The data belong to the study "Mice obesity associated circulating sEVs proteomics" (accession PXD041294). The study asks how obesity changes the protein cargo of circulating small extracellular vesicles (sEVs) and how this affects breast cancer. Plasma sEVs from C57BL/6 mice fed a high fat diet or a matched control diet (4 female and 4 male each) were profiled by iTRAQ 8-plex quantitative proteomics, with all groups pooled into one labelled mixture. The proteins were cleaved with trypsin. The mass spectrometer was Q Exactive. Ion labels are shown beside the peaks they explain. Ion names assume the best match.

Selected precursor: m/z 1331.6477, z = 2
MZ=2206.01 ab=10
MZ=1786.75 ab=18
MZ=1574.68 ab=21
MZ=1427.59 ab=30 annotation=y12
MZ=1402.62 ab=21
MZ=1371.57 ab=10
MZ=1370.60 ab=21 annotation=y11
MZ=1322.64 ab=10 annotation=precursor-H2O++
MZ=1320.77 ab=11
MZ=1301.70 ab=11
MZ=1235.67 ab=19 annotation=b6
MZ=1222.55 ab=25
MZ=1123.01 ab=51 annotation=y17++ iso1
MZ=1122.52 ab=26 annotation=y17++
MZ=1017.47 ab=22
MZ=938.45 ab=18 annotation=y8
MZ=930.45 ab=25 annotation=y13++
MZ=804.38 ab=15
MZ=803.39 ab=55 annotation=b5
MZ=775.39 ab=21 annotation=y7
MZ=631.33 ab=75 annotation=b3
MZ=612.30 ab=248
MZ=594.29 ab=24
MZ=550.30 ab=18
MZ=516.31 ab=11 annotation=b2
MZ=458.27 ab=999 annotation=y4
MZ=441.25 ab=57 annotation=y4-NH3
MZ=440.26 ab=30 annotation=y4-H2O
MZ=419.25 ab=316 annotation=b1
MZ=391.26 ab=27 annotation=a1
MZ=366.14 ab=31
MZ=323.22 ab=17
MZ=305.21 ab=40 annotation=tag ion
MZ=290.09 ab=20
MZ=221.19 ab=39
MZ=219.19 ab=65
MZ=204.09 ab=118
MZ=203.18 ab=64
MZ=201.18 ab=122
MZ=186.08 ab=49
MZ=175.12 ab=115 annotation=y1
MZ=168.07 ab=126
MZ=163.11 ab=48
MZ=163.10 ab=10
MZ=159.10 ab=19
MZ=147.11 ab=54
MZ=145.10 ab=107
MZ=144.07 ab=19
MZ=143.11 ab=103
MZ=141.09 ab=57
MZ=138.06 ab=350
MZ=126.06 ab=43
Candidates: {"[+304.2054]-NPDGDK[+304.2054]GPWC[+45.9877]YTTDPSVR": "probable, 90%"}
Measured neutral mass: 2661.281 Da